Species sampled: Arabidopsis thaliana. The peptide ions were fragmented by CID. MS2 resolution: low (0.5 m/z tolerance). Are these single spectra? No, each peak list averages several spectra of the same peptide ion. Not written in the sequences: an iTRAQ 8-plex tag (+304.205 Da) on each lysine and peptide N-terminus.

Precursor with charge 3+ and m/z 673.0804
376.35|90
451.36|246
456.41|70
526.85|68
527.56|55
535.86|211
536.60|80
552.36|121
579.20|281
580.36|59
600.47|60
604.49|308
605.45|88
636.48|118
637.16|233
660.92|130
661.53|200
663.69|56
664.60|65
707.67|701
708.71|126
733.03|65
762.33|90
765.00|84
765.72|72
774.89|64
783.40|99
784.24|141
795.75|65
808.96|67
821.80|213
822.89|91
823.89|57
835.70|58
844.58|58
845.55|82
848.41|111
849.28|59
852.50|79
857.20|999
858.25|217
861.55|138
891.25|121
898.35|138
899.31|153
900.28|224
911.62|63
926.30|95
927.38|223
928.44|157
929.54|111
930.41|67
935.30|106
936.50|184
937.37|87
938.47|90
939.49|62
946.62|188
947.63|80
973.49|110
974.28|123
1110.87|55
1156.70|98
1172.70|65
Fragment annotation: 376.35 [b(1)]; 451.36 [y(1)]; 527.56 [b(8)-H2O^2+]; 536.60 [b(8)^2+]; 579.20 [y(7)^2+]; 604.49 [b(3)]; 605.45 [b(3) M+1]; 661.53 [y(3)]; 707.67 [y(10)^2+]; 762.33 [b(5)]; 765.00 [y(11)^2+]; 784.24 [b(12)^2+]; 821.80 [y(12)^2+]; 861.55 [b(6)]; 946.62 [y(5)]; 947.63 [y(5) M+1]; 1156.70 [y(7)]
Peptide matches:
#1 ALDSAVPLREPLK (very high, 99%)
Molecular formula: C77[13C]14H157N23[15N]2O25
Calculated monoisotopic mass: 2016.2193 Da
Bond coverage: 8 of 12
From protein: Heterodimeric geranylgeranyl pyrophosphate synthase large subunit 1, chloroplastic (GGPPS1, P34802)
Species: Arabidopsis thaliana
Order not fixed by the main ion series: S4-A5, P7-L8, R9-E10, P11-L12